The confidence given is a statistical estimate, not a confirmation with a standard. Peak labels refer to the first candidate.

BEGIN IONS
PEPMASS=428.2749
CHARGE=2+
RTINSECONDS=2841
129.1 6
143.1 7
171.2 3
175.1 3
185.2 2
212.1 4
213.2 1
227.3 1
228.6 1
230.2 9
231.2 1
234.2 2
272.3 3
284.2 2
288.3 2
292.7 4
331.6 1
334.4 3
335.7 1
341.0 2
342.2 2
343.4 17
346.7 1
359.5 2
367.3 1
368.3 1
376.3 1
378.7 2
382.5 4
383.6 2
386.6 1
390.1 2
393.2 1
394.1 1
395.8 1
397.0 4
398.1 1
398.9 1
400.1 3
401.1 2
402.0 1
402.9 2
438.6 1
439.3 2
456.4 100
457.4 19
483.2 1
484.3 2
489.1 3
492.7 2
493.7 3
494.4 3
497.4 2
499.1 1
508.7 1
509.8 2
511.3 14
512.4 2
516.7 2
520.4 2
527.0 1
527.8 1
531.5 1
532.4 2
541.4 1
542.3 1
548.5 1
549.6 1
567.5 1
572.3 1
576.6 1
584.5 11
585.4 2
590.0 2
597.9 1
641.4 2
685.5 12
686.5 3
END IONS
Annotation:
ion	m/z
b_5+	456.4
y_4+	457.4
b_6+	584.5
y_1+	175.1
y_2+	272.3
b_6+ iso1	585.4
Candidates, best first: {"LALTGKPR": "more likely than not, 80%"}

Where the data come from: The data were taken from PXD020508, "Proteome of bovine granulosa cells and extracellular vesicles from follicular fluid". Biological source: Bos taurus. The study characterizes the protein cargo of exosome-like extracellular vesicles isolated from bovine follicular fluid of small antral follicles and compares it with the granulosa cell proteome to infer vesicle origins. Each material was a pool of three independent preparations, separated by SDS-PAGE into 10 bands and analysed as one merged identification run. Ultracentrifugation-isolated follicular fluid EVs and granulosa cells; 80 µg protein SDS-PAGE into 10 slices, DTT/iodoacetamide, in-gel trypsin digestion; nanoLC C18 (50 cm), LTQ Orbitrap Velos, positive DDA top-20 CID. Sample conditions: material: follicular fluid extracellular vesicles; setting: small antral follicles 3-6 mm; extract: SDS-PAGE 10 bands, in-gel trypsin digest. The proteins were cleaved with trypsin. Instrument used: LTQ Orbitrap Velos. Fragment masses are of low resolution, good to about 0.5 m/z.